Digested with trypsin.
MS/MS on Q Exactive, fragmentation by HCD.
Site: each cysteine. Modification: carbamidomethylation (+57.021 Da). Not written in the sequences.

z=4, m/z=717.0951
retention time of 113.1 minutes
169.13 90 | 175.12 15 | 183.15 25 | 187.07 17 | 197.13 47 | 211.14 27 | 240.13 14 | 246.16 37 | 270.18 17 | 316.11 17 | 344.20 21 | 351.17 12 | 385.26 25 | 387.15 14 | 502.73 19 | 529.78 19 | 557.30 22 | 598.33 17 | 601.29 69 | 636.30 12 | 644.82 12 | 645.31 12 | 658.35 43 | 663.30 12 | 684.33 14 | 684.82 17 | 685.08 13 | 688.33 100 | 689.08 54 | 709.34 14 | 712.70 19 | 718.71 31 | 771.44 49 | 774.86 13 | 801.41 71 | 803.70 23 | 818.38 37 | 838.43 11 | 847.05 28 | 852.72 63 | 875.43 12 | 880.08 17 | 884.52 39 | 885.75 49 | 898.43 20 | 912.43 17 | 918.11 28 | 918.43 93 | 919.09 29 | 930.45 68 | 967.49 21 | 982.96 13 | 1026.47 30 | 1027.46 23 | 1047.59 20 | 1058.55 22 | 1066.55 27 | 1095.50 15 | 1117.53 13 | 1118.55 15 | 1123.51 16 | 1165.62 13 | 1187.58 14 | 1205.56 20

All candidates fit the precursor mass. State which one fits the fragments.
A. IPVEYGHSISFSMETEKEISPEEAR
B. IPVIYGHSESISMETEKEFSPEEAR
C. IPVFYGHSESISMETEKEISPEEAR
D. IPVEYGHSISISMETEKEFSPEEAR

C - IPVFYGHSESISMETEKEISPEEAR. Matched ions (b and y): 17 for A, 8 for B, 22 for C and 8 for D.

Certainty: 99%
What each peak is:
175.12 → y1
246.16 → y2
601.29 → y5
688.33 → y6
801.41 → y7
930.45 → y8
1058.55 → y9
529.78 → y9^2
1187.58 → y10
644.82 → y11^2
709.34 → y12^2
774.86 → y13^2
818.38 → y14^2
918.43 → y16^2
982.96 → y17^2
1026.47 → y18^2
1123.51 → y20^2
803.70 → y21^3
852.72 → y22^3
885.75 → y23^3
211.14 → b2
1117.53 → b10
636.30 → y11-NH3^2
183.15 → a2
169.13 → int PV-CO
197.13 → int PV
344.20 → int PVF
Probable co-eluting peptide: ADEAYLITGDPIR, 2+, precursor 717.37. Ions: b2 187.07, b3 316.11, y3 385.26, b4 387.15, y5 557.30, y6 658.35, b6 663.30, y7 771.44, y8 884.52